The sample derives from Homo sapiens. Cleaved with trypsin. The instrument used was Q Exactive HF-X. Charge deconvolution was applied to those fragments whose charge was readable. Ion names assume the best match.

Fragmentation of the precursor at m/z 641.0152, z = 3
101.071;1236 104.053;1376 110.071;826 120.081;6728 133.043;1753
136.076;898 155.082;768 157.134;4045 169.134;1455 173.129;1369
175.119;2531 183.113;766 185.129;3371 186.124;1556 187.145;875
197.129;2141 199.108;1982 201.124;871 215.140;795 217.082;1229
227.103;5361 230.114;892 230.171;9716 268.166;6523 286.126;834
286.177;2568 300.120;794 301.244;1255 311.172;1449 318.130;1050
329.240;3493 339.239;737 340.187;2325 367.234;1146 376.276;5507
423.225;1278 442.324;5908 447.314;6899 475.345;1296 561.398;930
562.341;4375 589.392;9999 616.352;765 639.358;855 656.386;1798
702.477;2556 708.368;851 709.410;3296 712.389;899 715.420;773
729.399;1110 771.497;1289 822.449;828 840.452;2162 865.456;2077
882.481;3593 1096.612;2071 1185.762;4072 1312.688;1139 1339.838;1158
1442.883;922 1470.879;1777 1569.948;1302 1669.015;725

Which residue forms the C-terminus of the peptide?
Lysine, K.

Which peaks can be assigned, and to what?
y1+ = 376.276, y2+ = 447.314, y3+ = 562.341, y4+ = 709.410, y5+ = 840.452, b2+ = 185.129, b3+ = 286.177, b3-H2O+ = 268.166, b4-H2O+ = 367.234, a2+ = 157.134, internal PEL = 340.187, imm(Q) = 101.071, imm(M) = 104.053, imm(F) = 120.081, tag ion = 230.171

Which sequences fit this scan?
ALTVPELTQQMFDAK[TMT6plex]
Confidence in the match: near certain, 99%

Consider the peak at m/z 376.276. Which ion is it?
What appears at m/z 376.276 is y1+, namely the last residue (K), charge 1+.

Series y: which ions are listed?
y1, y2, y3, y4 and y5.